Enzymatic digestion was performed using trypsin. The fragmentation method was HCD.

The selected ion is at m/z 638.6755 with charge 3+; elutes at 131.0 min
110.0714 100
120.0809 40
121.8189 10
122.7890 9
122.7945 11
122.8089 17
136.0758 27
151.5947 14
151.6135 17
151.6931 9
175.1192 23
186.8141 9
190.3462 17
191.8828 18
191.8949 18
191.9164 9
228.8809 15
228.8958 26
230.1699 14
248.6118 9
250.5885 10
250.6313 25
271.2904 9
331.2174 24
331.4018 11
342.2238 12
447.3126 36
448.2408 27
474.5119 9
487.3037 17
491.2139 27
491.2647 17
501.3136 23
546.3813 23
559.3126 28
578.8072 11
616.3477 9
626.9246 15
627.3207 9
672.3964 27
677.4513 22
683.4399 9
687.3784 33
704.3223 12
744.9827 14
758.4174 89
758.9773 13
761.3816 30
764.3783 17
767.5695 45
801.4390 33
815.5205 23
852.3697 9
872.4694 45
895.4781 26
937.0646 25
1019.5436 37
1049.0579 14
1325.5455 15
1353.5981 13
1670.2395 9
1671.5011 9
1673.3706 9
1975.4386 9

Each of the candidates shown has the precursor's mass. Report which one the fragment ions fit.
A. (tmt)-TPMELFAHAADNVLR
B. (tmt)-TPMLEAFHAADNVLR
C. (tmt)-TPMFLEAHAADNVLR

B. Matched b and y ions stand at 13 for A, 15 for B and 12 for C.

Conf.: high
Fragment assignments: [(175.1192, "y1+"), (501.3136, "y4+"), (616.3477, "y5+"), (687.3784, "y6+"), (758.4174, "y7+"), (895.4781, "y8+"), (448.2408, "y8++"), (331.2174, "b1+"), (559.3126, "b3+"), (672.3964, "b4+"), (801.4390, "b5+"), (872.4694, "b6+"), (1019.5436, "b7+"), (578.8072, "b8++"), (764.3783, "b12++"), (110.0714, "immonium H"), (120.0809, "immonium F"), (230.1699, "cleaved tag")]